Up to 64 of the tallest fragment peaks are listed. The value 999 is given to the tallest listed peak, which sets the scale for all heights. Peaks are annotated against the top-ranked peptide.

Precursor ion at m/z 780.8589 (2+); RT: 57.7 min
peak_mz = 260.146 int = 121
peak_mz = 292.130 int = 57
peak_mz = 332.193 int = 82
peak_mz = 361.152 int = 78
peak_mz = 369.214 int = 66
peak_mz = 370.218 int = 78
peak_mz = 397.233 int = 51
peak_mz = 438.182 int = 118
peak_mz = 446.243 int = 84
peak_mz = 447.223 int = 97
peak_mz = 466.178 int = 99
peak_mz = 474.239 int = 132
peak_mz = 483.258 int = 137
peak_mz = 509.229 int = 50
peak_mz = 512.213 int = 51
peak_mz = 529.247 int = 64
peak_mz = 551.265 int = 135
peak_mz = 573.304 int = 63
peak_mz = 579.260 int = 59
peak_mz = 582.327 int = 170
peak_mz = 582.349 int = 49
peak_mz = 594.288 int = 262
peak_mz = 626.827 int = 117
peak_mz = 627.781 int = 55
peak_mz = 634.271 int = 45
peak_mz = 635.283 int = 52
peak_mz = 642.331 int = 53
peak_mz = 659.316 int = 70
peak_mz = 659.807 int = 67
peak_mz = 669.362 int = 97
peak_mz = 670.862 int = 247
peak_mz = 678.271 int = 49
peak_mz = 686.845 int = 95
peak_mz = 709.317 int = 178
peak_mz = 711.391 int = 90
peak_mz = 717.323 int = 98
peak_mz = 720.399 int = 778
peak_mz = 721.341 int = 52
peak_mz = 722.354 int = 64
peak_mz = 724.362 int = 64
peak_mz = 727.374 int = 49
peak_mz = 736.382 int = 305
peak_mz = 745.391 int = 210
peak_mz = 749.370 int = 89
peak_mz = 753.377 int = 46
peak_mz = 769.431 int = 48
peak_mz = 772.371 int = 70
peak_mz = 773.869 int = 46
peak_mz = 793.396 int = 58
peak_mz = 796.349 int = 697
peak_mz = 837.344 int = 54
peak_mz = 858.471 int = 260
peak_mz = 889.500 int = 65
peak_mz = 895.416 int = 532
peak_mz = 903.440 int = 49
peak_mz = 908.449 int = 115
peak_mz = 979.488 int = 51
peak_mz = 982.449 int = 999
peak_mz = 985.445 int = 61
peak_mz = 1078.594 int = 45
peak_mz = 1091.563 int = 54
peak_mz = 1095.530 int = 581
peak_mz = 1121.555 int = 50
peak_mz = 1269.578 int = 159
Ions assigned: 332.19 y3 +NAK; 447.22 y4 +D; 594.29 y5 +F; 709.32 y6 +D; 796.35 y7 +S; 895.42 y8 +V; 982.45 y9 +S; 1095.53 y10 +L; 1269.58 y11 +C[+71.0371]; 292.13 b3 +GAY; 466.18 b4 +C[+71.0371]; 579.26 b5 +L; 438.18 a4; 551.27 a5; 474.24 internal C[+71.0371]LSV
Top hit: GAYC[+71.0371]LSVSDFDNAK 99%
Formula: C67H101N17O24S; Mass error: +6.8 ppm; Matched intensity: 46%; Backbone bonds with an ion: 9 of 13; Precursor neutral mass: 1559.703 Da; Stretches of unproven order: G1-Y3, N12-K14

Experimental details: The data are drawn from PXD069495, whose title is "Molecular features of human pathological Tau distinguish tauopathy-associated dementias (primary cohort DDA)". The sample material stems from Homo sapiens. The sample: material: cerebral cortex; clinical group: Alzheimer disease; extract: sarkosyl-insoluble fraction. Digestion was done with trypsin. Run on timsTOF Pro.